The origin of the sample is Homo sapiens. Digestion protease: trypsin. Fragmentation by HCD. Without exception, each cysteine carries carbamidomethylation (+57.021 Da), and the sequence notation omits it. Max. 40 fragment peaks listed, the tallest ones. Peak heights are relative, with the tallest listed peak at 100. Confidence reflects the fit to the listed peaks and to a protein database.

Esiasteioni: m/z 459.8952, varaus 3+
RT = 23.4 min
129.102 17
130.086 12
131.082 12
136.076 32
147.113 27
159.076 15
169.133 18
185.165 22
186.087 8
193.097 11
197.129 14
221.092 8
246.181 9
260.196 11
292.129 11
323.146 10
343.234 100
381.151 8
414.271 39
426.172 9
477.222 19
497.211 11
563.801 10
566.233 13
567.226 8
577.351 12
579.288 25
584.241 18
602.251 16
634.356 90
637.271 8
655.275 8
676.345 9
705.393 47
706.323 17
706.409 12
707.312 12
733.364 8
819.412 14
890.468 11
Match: ASSGGGAGGAAGYAPVK
Probability: 0.99
Runners-up: n/a
Modified residues: none
Calculated monoisotopic mass: 1376.6684 Da
Error: -3.4 ppm
Backbone bonds with an ion: 9 of 16
Protein match: Collagen alpha-2(VIII) chain (COL8A2, P25067)
Observed mass: 1376.664 Da
Order taken from the database: A1-S2, S3-A7, G12-Y13
Assignments: 147.11 y1, 246.18 y2, 343.23 y3, 414.27 y4, 634.36 y6, 705.39 y7, 890.47 y10, 159.08 b2, 602.25 b9, 129.10 y1-H2O, 130.09 y1-NH3, 584.24 b9-H2O, 655.28 b10-H2O, 131.08 a2, 169.13 PV-CO internal, 186.09 GGA internal, 193.10 GY-CO internal, 197.13 PV internal, 221.09 GY internal, 292.13 AGY internal, 136.08 Imm-Y